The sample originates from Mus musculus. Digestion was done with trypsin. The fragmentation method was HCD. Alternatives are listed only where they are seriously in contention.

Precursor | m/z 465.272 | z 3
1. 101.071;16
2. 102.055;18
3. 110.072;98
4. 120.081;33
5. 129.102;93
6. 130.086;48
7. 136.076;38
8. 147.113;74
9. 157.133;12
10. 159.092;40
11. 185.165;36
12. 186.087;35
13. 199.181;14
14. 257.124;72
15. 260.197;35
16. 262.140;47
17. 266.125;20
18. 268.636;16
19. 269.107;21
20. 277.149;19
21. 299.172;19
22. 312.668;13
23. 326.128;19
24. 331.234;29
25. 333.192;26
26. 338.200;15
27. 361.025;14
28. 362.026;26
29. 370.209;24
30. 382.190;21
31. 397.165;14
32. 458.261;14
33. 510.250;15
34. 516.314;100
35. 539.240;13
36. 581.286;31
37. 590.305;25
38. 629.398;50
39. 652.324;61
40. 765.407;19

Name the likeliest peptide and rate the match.
LMHQAALLGQALK (prob. 0.99)

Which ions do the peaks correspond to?
ion	m/z
Q immonium	101.071
H immonium	110.072
y1-H2O	129.102
y1-NH3	130.086
y1	147.113
int. GQ	186.087
int. GQA	257.124
y2	260.197
int. HQ	266.125
int. MH	269.107
int. LGQ	299.172
y3	331.234
int. LGQA	370.209
b3	382.190
int. MHQ	397.165
b4	510.250
y5	516.314
b5	581.286
y6	629.398
b6	652.324
b7	765.407

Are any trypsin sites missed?
Zero missed sites.

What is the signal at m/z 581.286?
For m/z 581.286, the assignment is b5: the first 5 residues (LMHQA), charge 1+.

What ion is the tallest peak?
For m/z 516.314, the assignment is y5: the last 5 residues (GQALK), charge 1+.

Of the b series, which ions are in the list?
b3, b4, b5, b6 and b7.